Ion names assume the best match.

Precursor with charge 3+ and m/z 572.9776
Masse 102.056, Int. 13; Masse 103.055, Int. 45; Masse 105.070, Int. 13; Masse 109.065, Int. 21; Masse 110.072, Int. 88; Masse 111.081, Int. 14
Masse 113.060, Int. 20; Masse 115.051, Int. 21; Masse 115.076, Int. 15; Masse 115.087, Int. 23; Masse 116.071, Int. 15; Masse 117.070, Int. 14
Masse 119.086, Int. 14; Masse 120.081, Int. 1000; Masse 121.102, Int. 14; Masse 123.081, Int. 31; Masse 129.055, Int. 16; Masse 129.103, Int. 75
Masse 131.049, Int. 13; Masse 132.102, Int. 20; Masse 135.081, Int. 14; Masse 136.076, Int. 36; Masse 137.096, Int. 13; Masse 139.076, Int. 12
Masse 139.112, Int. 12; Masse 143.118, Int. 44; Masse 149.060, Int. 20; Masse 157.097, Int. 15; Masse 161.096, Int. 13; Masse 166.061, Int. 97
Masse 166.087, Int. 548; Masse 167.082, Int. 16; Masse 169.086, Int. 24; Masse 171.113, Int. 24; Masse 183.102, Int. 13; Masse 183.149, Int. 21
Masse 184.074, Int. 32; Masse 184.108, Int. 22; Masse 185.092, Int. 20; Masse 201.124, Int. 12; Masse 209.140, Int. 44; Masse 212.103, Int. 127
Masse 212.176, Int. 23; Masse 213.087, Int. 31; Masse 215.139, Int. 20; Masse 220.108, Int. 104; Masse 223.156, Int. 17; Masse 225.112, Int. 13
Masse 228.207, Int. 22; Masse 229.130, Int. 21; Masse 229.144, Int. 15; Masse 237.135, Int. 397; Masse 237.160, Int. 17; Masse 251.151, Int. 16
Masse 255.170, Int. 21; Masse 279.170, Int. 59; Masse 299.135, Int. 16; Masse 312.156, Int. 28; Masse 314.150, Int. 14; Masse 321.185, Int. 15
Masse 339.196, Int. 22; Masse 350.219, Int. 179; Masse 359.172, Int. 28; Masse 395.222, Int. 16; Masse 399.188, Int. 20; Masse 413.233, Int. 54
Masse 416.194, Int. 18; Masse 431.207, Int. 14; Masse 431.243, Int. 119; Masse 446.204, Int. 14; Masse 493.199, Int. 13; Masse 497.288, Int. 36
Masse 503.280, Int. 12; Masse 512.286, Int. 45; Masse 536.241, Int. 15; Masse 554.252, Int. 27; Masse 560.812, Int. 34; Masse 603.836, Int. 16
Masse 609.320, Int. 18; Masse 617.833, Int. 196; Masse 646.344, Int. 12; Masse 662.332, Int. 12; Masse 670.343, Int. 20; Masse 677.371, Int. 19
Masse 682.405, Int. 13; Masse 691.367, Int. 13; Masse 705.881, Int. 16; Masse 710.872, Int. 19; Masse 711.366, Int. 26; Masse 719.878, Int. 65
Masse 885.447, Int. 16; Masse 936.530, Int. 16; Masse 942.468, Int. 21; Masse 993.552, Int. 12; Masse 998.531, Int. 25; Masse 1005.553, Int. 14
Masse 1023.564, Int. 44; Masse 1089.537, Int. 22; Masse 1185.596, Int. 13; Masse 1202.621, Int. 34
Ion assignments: imm(H) 110.072, imm(F) 120.081, int(GL-CO) 143.118, int(SP-CO) 157.097, y1 166.087, int(SP-H2O) 167.082, int(GL) 171.113, int(PN-CO) 184.108, int(SP) 185.092, a2 209.140, int(PN) 212.103, int(PD) 213.087, int(HI-CO) 223.156, b2 237.135, int(HI) 251.151, y2 279.170, int(SPN) 299.135, int(PDV) 312.156, b3 350.219, int(PNF) 359.172, int(PDVS) 399.188, int(PNFG) 416.194, int(SPNF) 446.204, b4 497.288, b9-H2O²⁺ 503.280, b9²⁺ 512.286, b10²⁺ 560.812, b11-NH3²⁺ 609.320, b11²⁺ 617.833, b12²⁺ 691.367, b13-H2O²⁺ 710.872, b13-NH3²⁺ 711.366, b13²⁺ 719.878, b8 936.530, b9-H2O 1005.553, b9 1023.564, y11-H2O 1202.621
Putative peptide: VHIFKPDVSPNFGLF [very high, 99%]
Modified residues: none
Monoisotopic mass: 1715.9035 Da
Mass error: +4.3 ppm
Matched intensity: 69%
Bonds covered: 10 of 14
Species: Mus musculus
Neutral mass: 1715.911 Da

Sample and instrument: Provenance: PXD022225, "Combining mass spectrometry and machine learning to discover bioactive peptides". Material from Mus musculus was analysed. Sample details: material: brain; strain: C57BL/KS; genotype: Lepr db/+; health: lean control; time: age 15 weeks. Which protease was used? None; the peptides were measured undigested. Spectra were acquired by HCD fragmentation.